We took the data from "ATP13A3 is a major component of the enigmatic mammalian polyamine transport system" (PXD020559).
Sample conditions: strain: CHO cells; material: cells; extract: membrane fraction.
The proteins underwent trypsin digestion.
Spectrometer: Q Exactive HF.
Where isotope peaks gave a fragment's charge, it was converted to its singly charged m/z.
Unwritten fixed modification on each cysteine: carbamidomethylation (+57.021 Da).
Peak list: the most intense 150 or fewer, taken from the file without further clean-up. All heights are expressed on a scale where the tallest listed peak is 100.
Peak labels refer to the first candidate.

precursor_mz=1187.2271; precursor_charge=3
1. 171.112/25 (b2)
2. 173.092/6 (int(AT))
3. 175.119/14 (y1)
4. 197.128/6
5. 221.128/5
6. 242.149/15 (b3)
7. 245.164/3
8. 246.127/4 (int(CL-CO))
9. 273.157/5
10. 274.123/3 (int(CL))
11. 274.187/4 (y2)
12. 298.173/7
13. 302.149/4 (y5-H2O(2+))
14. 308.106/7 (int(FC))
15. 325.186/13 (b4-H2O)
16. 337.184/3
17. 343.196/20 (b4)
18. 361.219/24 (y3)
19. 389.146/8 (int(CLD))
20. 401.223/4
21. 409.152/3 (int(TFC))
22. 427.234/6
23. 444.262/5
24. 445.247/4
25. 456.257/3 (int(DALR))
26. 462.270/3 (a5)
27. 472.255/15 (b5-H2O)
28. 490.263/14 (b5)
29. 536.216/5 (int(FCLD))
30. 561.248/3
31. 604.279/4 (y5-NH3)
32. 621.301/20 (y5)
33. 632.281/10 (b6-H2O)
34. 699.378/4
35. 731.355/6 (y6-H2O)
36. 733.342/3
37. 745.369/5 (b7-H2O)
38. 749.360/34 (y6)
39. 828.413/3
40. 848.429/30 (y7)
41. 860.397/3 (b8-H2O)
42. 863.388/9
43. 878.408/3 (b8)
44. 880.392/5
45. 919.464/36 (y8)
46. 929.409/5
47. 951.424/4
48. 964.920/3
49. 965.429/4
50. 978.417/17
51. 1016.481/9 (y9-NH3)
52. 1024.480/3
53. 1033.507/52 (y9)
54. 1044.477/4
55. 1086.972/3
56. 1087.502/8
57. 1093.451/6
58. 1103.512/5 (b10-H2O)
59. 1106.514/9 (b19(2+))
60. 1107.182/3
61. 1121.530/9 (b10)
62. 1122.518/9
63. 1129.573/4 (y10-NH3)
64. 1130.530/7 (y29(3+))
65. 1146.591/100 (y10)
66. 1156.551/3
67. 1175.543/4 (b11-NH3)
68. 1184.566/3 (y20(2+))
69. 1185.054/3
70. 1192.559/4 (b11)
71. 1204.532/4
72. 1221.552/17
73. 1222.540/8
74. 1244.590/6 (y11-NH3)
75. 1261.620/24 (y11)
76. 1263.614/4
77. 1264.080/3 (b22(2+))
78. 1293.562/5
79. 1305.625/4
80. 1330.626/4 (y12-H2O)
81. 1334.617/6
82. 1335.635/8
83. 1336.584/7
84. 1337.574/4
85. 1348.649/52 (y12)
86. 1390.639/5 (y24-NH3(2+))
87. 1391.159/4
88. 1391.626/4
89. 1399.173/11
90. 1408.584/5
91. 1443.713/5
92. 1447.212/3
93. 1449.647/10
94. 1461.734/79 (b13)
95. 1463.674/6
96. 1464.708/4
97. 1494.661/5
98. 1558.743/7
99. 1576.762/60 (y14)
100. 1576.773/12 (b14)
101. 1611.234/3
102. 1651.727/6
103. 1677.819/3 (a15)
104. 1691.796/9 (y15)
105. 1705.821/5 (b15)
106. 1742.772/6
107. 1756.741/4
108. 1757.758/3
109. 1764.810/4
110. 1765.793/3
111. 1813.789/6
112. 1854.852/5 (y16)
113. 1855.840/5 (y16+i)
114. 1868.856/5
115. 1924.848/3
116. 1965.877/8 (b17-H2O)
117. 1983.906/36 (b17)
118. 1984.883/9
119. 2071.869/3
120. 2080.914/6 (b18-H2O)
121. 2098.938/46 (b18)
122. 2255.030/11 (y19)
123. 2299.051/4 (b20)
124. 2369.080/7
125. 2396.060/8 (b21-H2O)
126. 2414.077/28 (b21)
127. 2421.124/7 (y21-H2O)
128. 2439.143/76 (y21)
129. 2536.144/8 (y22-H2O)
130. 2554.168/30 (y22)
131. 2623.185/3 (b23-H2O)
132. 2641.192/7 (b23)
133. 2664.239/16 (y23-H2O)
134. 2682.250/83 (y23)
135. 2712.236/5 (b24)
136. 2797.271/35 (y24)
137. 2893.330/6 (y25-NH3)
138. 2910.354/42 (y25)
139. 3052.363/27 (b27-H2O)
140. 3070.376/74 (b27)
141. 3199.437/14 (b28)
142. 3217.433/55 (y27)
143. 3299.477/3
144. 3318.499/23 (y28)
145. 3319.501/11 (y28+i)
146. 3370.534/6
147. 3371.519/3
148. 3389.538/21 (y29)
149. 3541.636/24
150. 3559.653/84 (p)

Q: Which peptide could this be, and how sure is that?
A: {"GLATFCLDKDALRDEYDDLSDLNAVQMESVR": "secure"}